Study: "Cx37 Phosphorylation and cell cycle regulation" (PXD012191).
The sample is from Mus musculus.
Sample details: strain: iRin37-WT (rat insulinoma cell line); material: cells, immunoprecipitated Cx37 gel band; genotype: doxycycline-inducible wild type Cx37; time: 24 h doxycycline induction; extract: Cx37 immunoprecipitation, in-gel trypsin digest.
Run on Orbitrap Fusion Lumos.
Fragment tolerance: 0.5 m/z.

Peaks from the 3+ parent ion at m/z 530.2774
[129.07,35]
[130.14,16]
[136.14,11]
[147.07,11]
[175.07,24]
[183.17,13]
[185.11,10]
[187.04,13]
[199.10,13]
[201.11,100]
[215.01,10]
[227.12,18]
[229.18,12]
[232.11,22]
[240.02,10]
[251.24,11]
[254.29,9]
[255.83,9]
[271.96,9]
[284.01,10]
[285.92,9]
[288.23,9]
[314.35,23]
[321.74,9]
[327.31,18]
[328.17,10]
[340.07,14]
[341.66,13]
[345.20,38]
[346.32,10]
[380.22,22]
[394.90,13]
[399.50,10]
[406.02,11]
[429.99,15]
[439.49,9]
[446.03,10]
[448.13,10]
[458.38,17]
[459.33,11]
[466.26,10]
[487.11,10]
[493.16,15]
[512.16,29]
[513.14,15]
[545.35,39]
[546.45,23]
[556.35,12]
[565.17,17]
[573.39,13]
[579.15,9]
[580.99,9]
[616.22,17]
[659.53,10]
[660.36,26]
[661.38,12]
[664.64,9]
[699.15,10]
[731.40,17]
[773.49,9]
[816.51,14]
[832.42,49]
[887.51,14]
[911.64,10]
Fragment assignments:
* 175.07 = y1
* 232.11 = y2
* 345.20 = y3
* 458.38 = y4
* 545.35 = y5
* 660.36 = y6
* 773.49 = y7
* 887.51 = y8
* 227.12 = b2-H2O
* 661.38 = y6 iso1
Putative peptide: [Acetyl]-SDSEKLNLDSIIGR
Certainty: moderate, 80%
Other contenders: SDSEK[Acetyl]LNLDSIIGR (very weak, 15%)
From protein: Serine/threonine-protein phosphatase PP1-alpha catalytic subunit (Ppp1ca, P62137) | Species: Mus musculus | Measured neutral mass: 1587.810 Da